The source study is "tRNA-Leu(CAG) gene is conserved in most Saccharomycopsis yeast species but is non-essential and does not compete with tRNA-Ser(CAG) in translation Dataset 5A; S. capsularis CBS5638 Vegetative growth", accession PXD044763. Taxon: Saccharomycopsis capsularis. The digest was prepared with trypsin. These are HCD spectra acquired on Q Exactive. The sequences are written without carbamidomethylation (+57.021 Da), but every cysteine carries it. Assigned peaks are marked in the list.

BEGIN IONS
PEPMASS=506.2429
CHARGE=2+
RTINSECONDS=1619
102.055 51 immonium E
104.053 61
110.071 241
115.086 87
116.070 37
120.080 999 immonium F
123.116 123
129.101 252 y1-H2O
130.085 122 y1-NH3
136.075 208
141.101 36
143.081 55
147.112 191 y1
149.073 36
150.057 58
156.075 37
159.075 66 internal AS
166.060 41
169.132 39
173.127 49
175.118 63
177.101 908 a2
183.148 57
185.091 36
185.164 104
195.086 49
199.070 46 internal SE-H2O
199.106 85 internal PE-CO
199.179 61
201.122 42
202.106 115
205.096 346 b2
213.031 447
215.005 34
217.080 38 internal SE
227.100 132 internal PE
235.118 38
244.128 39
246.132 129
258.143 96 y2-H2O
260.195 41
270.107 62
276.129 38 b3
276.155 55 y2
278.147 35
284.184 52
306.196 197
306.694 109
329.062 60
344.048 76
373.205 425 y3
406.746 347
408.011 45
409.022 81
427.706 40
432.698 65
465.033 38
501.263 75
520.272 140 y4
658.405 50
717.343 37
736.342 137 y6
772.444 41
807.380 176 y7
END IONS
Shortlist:
#1 GFASEFPEK (very high)
Mods: none | Monoisotopic mass: 1010.4709 Da | Precursor error: +0.3 ppm | Share of listed intensity explained: 53% | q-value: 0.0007 | Neutral mass: 1010.471 Da | Stretches of unproven order: G1-F2, S4-E5